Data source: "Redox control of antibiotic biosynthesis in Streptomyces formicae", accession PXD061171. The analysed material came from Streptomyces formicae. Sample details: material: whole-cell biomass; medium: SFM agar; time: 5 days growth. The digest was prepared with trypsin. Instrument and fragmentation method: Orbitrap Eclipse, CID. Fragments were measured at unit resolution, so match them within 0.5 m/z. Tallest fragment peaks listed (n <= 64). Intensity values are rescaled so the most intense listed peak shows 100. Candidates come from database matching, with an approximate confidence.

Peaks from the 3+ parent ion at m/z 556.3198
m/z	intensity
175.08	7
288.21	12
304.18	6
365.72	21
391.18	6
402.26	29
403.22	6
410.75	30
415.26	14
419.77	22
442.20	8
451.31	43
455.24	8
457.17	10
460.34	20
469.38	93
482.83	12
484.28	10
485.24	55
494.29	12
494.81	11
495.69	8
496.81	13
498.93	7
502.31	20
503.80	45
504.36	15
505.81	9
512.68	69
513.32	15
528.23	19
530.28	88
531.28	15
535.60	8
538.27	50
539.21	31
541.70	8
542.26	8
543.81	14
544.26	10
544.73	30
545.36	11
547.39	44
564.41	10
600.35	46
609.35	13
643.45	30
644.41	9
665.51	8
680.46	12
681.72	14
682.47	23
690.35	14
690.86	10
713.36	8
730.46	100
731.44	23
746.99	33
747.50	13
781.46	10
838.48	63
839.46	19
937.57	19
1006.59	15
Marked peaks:
m/z 175.08: y(1)
m/z 288.21: y(2)
m/z 365.72: y(6)++
m/z 391.18: b(4)++
m/z 402.26: y(3)
m/z 403.22: y(3) M+1
m/z 415.26: y(7)++
m/z 460.34: b(6)-H2O++
m/z 469.38: b(6)++
m/z 494.29: y(9)++
m/z 503.80: b(7)-H2O++
m/z 512.68: b(7)++
m/z 530.28: y(4)
m/z 531.28: y(4) M+1
m/z 547.39: b(2)-H2O
m/z 643.45: y(5)
m/z 644.41: y(5) M+1
m/z 680.46: b(3)
m/z 690.35: b(10)++
m/z 730.46: y(6)
m/z 731.44: y(6) M+1
m/z 746.99: b(11)++
m/z 781.46: b(4)
m/z 838.48: b(5)
m/z 839.46: b(5) M+1
m/z 937.57: b(6)
m/z 1006.59: b(7)-H2O
Match: [TMTpro]-FLDTGVSLQNIR (99%)
Elemental formula: C68[13C]7H124N18[15N]2O22 | Monoisotopic mass: 1665.9375 Da | Mass error: +0.1 ppm | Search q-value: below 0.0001 | Protein match: Transcriptional regulator, MerR family (KY5_1110c, A0A291Q3N3) | Protein positions: 102-113 | Precursor neutral mass: 1665.938 Da